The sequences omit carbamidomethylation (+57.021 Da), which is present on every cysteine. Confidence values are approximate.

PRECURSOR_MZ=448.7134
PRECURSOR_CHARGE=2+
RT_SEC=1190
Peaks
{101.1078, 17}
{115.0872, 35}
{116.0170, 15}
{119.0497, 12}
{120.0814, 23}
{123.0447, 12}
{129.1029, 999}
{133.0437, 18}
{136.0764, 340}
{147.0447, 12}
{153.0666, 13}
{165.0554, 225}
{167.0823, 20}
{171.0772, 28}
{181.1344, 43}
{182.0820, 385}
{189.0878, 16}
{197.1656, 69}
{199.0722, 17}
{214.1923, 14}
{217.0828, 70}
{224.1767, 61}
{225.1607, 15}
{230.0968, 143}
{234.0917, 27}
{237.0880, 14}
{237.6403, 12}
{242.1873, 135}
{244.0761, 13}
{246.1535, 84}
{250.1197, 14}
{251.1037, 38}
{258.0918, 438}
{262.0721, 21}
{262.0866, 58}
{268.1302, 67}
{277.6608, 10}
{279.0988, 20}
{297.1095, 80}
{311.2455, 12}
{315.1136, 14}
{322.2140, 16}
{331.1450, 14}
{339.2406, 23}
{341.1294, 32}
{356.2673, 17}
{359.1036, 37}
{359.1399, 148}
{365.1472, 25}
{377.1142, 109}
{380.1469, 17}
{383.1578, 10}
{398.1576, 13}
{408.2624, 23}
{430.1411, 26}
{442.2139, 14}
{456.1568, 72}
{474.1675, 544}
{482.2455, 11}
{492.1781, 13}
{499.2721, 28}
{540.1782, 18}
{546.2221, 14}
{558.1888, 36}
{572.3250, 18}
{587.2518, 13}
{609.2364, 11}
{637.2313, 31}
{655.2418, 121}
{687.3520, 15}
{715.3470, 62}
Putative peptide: KIPCTDY
Assignment confidence: 99%
Next best: none found
Elemental formula: C39H61N9O13S | Monoisotopic mass: 895.4110 Da | Precursor mass error: +1.4 ppm | Share of listed intensity explained: 45% | Cleavages seen: 5 of 6 | Protein match: Ganglioside GM2 activator (GM2A, P17900) | Position in protein: 96-102 | Organism: Homo sapiens | Termini: one end was not made by the enzyme
Fragment matches: 101.1078 a1; 133.0437 immonium C(cam); 136.0764 immonium Y; 182.0820 y1; 214.1923 a2; 224.1767 b2-H2O; 225.1607 b2-NH3; 242.1873 b2; 279.0988 y2-H2O; 297.1095 y2; 311.2455 a3; 322.2140 b3-NH3; 339.2406 b3; 341.1294 PCT-H2O internal; 359.1036 CTD-H2O internal; 359.1399 PCT internal; 377.1142 CTD internal; 380.1469 y3-H2O; 398.1576 y3; 474.1675 PCTD internal; 482.2455 b4-NH3; 499.2721 b4; 540.1782 y4-H2O; 558.1888 y4; 637.2313 y5-H2O; 655.2418 y5; 687.3520 a6; 715.3470 b6

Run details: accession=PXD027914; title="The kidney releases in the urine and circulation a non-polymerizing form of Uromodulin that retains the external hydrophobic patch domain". Sampled organism(s): Homo sapiens. Conditions of this sample: method: Orbitrap Fusion Lumos, chymotrypsin digest, EThcD. Proteins were subjected to digestion with chymotrypsin. Fragmented using HCD.